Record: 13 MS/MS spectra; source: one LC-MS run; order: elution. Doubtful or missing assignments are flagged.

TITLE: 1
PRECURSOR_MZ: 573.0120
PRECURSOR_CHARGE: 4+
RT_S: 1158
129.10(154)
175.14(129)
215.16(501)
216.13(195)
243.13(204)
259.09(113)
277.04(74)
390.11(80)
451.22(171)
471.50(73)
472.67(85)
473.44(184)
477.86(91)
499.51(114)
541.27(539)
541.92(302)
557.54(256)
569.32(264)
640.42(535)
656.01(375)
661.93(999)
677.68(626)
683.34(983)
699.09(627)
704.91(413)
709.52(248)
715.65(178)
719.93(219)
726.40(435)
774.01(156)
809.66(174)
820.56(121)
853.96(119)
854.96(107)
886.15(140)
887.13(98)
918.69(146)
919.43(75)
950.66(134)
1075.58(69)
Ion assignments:
y16+++: 683.34
a2: 215.16
y17+++: 726.40
b2: 243.13
y3: 451.22
y14++: 886.15
y15++: 950.66
y1: 175.14
y13++: 820.56
b3: 390.11
y8: 1075.58
Putative peptide: LEM(ox)EMEAARHEHQVMLM(diox)R (confidence 70%); LEM(ox)EMEAARHEHQVM(diox)LMR (confidence 10%); LEMEM(ox)EAARHEHQVMLM(diox)R (confidence 10%)
The peaks do not settle the modification site.
Protein: Non-POU domain-containing octamer-binding protein (NONO, Q15233); Protein positions: 296-313

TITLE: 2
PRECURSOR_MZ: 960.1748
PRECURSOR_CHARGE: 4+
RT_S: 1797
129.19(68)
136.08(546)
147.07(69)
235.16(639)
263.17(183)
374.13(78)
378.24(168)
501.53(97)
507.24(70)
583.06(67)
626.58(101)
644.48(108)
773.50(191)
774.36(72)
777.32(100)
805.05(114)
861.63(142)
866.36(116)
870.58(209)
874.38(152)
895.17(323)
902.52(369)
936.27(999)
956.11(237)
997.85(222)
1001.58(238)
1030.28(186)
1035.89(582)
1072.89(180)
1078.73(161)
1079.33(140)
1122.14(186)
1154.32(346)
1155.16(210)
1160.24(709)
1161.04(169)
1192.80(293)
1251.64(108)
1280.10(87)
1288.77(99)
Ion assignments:
a2: 235.16
y27-H3PO4+++: 1035.89
immonium Y: 136.08
y7: 902.52
y29+++: 1154.32
y30+++: 1192.80
y8: 1001.58
y6: 773.50
y26+++: 1030.28
b2: 263.17
b3: 378.24
y22+++: 874.38
y5: 644.48
y10: 1251.64
y10++: 626.58
y13++: 777.32
b23-H3PO4++: 1288.77
y8++: 501.53
y6 isotope: 774.36
b4: 507.24
y1: 147.07
y1-H2O: 129.19
y9++: 583.06
Putative peptide: YVDEENS(ph)DGETSNHRLQETSSQSYVEEQKQLK (confidence 25%); YVDEENSDGETS(ph)NHRLQETSSQSYVEEQKQLK (confidence 25%); YVDEENSDGETSNHRLQETS(ph)SQSYVEEQKQLK (confidence 10%); YVDEENSDGETSNHRLQETSS(ph)QSYVEEQKQLK (confidence 10%); none of these (confidence 30%)
The peaks do not settle the modification site.

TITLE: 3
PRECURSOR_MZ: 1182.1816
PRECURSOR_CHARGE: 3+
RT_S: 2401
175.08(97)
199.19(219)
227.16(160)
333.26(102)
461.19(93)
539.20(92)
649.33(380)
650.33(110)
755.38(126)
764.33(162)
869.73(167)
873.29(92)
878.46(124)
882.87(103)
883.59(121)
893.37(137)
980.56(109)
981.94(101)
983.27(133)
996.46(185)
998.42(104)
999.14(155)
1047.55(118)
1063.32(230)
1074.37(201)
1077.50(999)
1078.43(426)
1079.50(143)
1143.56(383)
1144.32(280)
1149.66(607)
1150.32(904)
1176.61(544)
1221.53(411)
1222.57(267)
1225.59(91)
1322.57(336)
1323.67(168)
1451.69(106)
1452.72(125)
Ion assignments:
y10: 1077.50
precursor-H3PO4+++: 1149.66
y10 isotope: 1078.43
y12: 1221.53
y6: 649.33
y13: 1322.57
y12 isotope: 1222.57
b20-H3PO4++: 1063.32
a2: 199.19
y18++ or b9: 996.46
y13 isotope: 1323.67
b17-H3PO4++: 869.73
y7: 764.33
b2: 227.16
y8: 893.37
b18++: 983.27
b7: 755.38
b8: 883.59
b19++: 1047.55
y6 isotope: 650.33
y9: 980.56
y14: 1451.69
b19-H3PO4++: 998.42
y3: 333.26
y1: 175.08
y4: 461.19
y10++: 539.20
b23-H2O++: 1225.59
Putative peptide: LIAEAKEKLQEEGGGS(ph)DEEETGSPSEDGMQSAR (confidence 80%); none of these (confidence 20%)

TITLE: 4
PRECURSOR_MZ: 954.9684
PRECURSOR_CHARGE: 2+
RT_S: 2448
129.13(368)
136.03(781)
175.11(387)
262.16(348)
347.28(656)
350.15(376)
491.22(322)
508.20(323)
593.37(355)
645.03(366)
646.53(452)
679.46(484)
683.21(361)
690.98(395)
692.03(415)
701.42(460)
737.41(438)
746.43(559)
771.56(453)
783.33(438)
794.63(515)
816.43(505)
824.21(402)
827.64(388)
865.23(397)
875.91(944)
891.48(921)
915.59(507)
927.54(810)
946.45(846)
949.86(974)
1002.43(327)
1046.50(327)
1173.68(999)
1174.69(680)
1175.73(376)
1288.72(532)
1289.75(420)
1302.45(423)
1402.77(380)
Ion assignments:
y11: 1173.68
y16++: 875.91
precursor-H2O++: 946.45
immonium Y: 136.03
y11 isotope: 1174.69
y3: 347.28
y12: 1288.72
y15++: 794.63
y13++: 701.42
y12 isotope: 1289.75
y1-H2O: 129.13
y12++: 645.03
y9: 1002.43
b5: 508.20
Putative peptide: TGYGELN(deam)GNAGEREISLK (confidence 35%); TGYGELNGN(deam)AGEREISLK (confidence 5%); none of these (confidence 60%)
The peaks do not settle the modification site.

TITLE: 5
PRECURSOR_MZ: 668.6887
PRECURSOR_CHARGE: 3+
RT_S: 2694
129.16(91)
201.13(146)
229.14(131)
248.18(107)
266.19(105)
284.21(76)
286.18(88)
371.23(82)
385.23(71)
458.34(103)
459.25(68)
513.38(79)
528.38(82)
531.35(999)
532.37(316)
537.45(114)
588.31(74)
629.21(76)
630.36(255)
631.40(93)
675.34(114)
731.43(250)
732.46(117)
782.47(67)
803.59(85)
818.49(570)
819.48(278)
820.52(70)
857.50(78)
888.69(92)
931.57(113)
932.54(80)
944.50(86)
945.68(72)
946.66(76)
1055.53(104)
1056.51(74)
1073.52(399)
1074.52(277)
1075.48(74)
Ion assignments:
y5: 531.35
y8: 818.49
b11: 1073.52
y5 isotope: 532.37
y8 isotope: 819.48
b11 isotope: 1074.52
y6: 630.36
y7: 731.43
a2: 201.13
b2: 229.14
y7 isotope: 732.46
b11++: 537.45
y9: 931.57
y2: 248.18
y5++: 266.19
b11-H2O: 1055.53
y6 isotope: 631.40
y18++: 888.69
y1-H2O: 129.16
b3: 286.18
b10: 944.50
y16++: 803.59
b11-H2O++: 528.38
a4: 371.23
y9 isotope: 932.54
y5-H2O: 513.38
b9: 857.50
Putative peptide: LN(deam)GISKGADSELSTVPSVTK (confidence 98%)
Mods: deamidation on N2; Precursor mass error: +1.0 ppm; Protein: 28S rRNA (cytosine(4447)-C(5))-methyltransferase (NOP2, P46087); Protein positions: 650-669

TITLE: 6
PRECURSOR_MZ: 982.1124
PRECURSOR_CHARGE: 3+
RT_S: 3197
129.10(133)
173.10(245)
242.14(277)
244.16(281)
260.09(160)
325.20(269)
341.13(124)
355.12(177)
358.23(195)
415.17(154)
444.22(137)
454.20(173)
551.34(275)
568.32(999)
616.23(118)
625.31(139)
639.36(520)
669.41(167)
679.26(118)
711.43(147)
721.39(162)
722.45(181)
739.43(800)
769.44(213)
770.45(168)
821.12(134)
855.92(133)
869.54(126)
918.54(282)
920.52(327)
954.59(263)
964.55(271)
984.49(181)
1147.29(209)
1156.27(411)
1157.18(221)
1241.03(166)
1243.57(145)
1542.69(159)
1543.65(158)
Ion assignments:
y20++: 1156.27
y15++: 920.52
y2: 244.16
b3-H2O: 242.14
b2: 173.10
b4-H2O: 355.12
y6: 669.41
b16-H2O++: 721.39
b3: 260.09
y12: 1542.69
y12 isotope: 1543.65
y4: 444.22
y1-H2O: 129.10
b7-H2O: 616.23
Putative peptide: TASISSSPSEGTPTVGSYGC(gsh)TPQSLPK (confidence 35%); none of these (confidence 65%)

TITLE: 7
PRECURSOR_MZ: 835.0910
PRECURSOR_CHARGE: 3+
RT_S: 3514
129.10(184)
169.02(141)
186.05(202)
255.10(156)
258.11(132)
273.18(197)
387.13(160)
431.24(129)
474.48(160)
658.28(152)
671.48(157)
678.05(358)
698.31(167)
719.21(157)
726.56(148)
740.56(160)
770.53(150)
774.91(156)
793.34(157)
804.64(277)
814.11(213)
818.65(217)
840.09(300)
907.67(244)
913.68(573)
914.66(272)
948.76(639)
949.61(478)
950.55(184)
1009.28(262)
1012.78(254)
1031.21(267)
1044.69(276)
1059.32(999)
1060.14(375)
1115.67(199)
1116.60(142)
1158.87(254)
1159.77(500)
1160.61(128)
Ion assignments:
y18++: 1059.32
y16++: 948.76
y15++: 913.68
y14++: 840.09
y13++: 804.64
b16-H2O++: 907.67
b2: 186.05
y19++: 1115.67
b3: 273.18
y6: 671.48
b3-H2O: 255.10
b2-NH3: 169.02
Putative peptide: GQSLGYAFAEFQEHEHALKALR picked at isotope +1 (confidence 90%)
Mods: none; Protein: RNA-binding protein 28 (RBM28, Q9NW13); Protein positions: 537-558

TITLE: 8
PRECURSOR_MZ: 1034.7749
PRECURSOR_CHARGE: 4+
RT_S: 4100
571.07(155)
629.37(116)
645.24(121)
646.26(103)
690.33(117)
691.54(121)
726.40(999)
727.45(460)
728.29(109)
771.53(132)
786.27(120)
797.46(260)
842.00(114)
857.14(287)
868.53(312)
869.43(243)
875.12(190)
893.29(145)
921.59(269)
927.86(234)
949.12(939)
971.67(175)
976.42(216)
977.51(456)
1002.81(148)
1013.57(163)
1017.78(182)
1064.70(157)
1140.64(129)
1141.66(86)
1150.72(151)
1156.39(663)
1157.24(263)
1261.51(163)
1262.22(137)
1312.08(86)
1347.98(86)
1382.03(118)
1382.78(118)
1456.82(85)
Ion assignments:
y19++: 977.51
y25+++: 857.14
b17++ or y18++: 927.86
b23++ or y12-H2O: 1261.51
b5: 571.07
y11: 1150.72
y22++ or b21++: 1140.64
Putative peptide: ESPQEIARKVEGQLGCKPEVTIECTGAEASIQAGIYATR picked at isotope +3 (confidence 60%); none of these (confidence 40%)

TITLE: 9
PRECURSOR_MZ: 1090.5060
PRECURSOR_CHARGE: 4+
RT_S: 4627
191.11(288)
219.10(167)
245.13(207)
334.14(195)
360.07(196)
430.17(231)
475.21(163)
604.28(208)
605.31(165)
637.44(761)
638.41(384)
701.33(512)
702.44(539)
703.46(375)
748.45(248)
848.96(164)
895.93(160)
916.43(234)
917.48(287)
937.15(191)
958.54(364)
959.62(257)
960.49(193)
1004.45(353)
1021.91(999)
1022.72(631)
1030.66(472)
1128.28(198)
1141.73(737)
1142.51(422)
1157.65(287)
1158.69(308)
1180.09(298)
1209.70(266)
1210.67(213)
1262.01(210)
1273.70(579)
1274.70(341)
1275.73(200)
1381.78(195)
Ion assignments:
y29+++ or y19++: 1021.91
y12++: 637.44
y32+++: 1141.73
y12: 1273.70
y9: 958.54
y12 isotope: 1274.70
b21++: 1158.69
a2: 191.11
y9 isotope: 959.62
b3: 334.14
b8: 937.15
b2: 219.10
Putative peptide: AFDEDEDDPYVPMRPGVATPLVSSSDYMPM(ox)APQNVSASKK picked at isotope +1 (confidence 60%); none of these (confidence 40%)

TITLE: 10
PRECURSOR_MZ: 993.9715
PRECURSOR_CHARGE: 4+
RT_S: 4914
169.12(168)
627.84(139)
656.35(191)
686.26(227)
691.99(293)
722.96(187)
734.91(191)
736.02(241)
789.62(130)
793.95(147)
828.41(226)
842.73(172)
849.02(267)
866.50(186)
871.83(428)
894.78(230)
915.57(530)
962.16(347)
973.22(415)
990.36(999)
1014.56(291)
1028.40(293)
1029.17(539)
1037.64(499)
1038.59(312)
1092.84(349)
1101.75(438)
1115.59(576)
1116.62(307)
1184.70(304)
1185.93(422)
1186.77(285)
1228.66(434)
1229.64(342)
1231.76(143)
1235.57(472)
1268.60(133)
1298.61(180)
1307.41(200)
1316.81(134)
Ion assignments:
y9: 1115.59
y7: 915.57
b19++: 1037.64
b20++: 1101.75
y10: 1228.66
y21++: 1185.93
y10 isotope: 1229.64
y9 isotope: 1116.62
b19-H2O++: 1028.40
y8: 1014.56
b23+++: 849.02
b13-H2O++: 736.02
y6: 828.41
b20+++: 734.91
Putative peptide: QM(ox)ENTTSHANSRDNVTEAAQLNDSIITVSYEEFLK picked at isotope +1 (confidence 85%); none of these (confidence 15%)
Mods: oxidation on M2; Protein: ATPase family AAA domain-containing protein 5 (ATAD5, Q96QE3); Protein positions: 238-272

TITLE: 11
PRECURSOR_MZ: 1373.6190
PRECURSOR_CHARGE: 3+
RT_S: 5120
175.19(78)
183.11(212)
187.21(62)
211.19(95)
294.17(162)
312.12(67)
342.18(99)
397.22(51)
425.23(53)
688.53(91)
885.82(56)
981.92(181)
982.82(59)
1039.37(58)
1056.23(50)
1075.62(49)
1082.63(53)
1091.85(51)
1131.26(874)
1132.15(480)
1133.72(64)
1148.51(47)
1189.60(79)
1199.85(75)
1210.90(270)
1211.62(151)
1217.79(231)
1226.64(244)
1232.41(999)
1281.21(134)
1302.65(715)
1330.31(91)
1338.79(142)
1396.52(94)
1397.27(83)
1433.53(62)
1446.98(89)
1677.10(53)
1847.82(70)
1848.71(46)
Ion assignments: no ion series assigned
Putative peptide: unassigned

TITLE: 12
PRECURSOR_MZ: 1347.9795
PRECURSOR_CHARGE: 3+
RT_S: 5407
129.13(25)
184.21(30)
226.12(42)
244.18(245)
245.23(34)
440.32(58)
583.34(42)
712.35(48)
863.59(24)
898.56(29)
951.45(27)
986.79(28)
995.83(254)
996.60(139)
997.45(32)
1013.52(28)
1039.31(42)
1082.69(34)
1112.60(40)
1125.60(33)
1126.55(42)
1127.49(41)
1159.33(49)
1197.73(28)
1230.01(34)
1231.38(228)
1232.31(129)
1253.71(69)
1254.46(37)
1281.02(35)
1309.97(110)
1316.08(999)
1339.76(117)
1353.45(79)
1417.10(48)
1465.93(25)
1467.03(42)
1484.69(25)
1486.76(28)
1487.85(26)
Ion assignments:
y18++: 995.83
y2: 244.18
y23++: 1231.38
y12: 1339.76
y4: 440.32
b7-H3PO4: 712.35
y27++: 1417.10
y2-H2O: 226.12
y19++: 1039.31
b6-H3PO4: 583.34
b11-H3PO4: 1112.60
y24++: 1281.02
y20++: 1082.69
b25-H3PO4++: 1230.01
b10-H3PO4: 1013.52
y13: 1486.76
y13 isotope: 1487.85
y1-H2O: 129.13
Putative peptide: SVVS(ph)DLEADDVKGSVPLSSSPPATHFPDETEITNPVPK (confidence 45%); S(ph)VVSDLEADDVKGSVPLSSSPPATHFPDETEITNPVPK (confidence 35%); none of these (confidence 20%)
The peaks do not settle the modification site.
Protein: DNA topoisomerase 2-alpha (TOP2A, P11388); Protein positions: 1374-1411

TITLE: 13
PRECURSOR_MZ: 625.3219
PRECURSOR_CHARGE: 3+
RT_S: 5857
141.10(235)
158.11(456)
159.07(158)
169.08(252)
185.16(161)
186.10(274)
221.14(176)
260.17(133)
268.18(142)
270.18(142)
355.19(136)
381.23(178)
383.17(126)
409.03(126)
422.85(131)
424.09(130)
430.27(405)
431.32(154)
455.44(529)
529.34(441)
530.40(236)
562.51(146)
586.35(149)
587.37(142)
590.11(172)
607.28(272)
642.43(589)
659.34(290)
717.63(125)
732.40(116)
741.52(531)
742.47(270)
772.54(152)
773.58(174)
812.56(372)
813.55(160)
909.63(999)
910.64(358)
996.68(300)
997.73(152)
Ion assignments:
y9: 909.63
y6: 642.43
y7: 741.52
y9++: 455.44
a2: 158.11
y5: 529.34
y4: 430.27
y8: 812.56
y9 isotope: 910.64
y10: 996.68
b2: 186.10
y7 isotope: 742.47
b2-NH3: 169.08
y8 isotope: 813.55
y4 isotope: 431.32
y10 isotope: 997.73
y2: 260.17
Putative peptide: NAGNC(gsh)LSPAVIVGLLK (confidence 85%); none of these (confidence 15%)
Mods: glutathionylation on C5; Precursor mass error: +0.1 ppm; Protein: D-3-phosphoglycerate dehydrogenase (PHGDH, O43175); Protein positions: 365-380

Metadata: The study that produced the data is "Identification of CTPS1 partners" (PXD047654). organism=Homo sapiens. The study asks which proteins associate with the CTP synthetase CTPS1. GFP-tagged CTPS1 or GFP alone was stably expressed in CTPS1-knockout HEK293T cells and pulled down with anti-GFP beads for interactor identification by LC-MS/MS, with four independent samples per bait. The sample: strain: HEK293T; material: cells; extract: GFP-Trap immunoprecipitate, on-bead tryptic digest. Protein cleavage by trypsin. These are HCD spectra acquired on Orbitrap Fusion. Fragment tolerance: 0.5 m/z.